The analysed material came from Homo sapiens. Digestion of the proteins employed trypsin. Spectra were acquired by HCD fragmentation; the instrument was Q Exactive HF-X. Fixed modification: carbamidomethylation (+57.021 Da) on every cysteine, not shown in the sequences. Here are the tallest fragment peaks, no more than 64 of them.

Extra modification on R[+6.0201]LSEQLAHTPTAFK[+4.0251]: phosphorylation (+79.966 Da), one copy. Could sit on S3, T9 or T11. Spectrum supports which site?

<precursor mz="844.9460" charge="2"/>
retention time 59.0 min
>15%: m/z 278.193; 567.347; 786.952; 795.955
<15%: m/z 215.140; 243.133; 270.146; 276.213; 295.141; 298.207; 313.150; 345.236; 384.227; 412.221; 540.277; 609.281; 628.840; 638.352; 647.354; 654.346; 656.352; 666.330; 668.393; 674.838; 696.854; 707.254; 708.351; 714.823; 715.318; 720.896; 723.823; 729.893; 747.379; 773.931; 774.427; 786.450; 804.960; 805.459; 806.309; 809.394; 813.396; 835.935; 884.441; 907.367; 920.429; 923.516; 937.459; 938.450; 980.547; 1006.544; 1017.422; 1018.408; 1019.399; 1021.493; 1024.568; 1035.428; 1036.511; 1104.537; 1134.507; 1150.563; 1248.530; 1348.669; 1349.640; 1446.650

Position of the modification: S3. Written out: R[+6.0201]LS[+79.9663]EQLAHTPTAFK[+4.0251]. Ion evidence (y6 at 668.393, y7 at 805.459 and b8 at 1021.493) fits S3, not T9. Ion(s) y5 at 567.347, y6 at 668.393 and y7 at 805.459: match for S3, no match for T11.

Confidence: 99%
Assignments: 270.146 internal PTA; 276.213 b2; 298.207 y2; 345.236 b3-H3PO4; 567.347 y5; 647.354 b12-H3PO4++; 668.393 y6; 720.896 b13-H3PO4++; 786.450 b7-H3PO4; 795.955 parent-H3PO4++; 805.459 y7; 813.396 b6; 835.935 parent-H2O++; 884.441 b7; 923.516 b8-H3PO4; 1021.493 b8; 1024.568 b9-H3PO4; 1104.537 b9-H2O